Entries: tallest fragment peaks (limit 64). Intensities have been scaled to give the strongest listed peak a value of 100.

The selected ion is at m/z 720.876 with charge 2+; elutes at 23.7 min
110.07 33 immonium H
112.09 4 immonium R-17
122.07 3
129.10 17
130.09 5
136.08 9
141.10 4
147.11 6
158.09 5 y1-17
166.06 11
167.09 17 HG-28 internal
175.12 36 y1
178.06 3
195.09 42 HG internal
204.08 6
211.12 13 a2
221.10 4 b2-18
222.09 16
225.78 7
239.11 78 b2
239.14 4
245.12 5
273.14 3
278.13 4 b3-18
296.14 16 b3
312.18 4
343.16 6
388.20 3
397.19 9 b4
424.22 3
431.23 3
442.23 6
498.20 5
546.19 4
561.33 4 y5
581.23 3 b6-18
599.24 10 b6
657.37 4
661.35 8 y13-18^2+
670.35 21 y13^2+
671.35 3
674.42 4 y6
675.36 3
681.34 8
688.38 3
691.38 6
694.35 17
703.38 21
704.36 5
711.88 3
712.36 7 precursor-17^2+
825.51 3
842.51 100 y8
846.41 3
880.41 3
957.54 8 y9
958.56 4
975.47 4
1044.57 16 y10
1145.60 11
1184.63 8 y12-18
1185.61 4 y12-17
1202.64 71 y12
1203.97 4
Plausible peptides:
1. THGTSDPALTSVVR, 99%
Modified residues: none | Formula: C60H101N19O22 | Calculated monoisotopic mass: 1439.7369 Da | Order taken from the database: P7-A8, T10-V13

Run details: Proteins were subjected to digestion with trypsin. The experiment used HCD for fragmentation.